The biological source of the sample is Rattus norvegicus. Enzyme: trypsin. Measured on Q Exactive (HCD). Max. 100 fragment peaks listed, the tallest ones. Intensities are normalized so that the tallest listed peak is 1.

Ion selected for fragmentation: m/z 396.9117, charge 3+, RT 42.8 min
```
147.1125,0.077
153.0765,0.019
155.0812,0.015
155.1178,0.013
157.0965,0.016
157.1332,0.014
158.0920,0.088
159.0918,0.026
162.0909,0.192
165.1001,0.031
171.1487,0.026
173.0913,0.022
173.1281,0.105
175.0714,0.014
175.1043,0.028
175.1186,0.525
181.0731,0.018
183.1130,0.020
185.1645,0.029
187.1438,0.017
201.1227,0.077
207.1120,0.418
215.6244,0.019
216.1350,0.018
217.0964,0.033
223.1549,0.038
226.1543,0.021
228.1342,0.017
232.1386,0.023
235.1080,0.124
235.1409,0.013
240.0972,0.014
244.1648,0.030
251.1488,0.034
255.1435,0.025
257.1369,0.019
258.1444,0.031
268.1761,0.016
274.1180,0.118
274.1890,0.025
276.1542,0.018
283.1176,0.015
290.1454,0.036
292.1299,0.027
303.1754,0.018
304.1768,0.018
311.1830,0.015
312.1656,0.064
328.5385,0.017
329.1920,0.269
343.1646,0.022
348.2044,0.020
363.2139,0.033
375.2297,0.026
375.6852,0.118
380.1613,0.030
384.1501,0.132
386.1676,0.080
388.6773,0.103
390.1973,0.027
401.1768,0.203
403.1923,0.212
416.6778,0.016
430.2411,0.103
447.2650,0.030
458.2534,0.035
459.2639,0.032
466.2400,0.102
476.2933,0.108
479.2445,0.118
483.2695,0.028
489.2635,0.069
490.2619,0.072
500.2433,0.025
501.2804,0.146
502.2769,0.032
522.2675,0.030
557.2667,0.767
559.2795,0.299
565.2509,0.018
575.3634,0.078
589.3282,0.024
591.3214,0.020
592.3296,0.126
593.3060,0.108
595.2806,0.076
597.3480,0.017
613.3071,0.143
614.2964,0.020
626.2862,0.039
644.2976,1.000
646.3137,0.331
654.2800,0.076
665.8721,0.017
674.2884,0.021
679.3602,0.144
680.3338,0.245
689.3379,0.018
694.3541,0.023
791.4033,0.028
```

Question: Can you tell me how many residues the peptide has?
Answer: 11 residues long.

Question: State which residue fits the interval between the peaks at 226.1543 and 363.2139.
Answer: Subtraction gives 137.0596, which matches the residue mass of histidine (H) (137.0589).

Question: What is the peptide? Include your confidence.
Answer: KPHIVIATPGR
Match confidence: 99%

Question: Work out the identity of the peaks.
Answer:
m/z 175.1186: y1
m/z 232.1386: y2
m/z 329.1920: y3
m/z 165.1001: y3^2+
m/z 430.2411: y4
m/z 215.6244: y4^2+
m/z 501.2804: y5
m/z 226.1543: b2
m/z 363.2139: b3
m/z 476.2933: b4
m/z 575.3634: b5
m/z 158.0920: y1-NH3
m/z 311.1830: y3-H2O
m/z 312.1656: y3-NH3
m/z 207.1120: y4-NH3^2+
m/z 483.2695: y5-H2O
m/z 459.2639: b4-NH3
m/z 348.2044: int(PHI)

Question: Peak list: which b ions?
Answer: b2, b3, b4 and b5.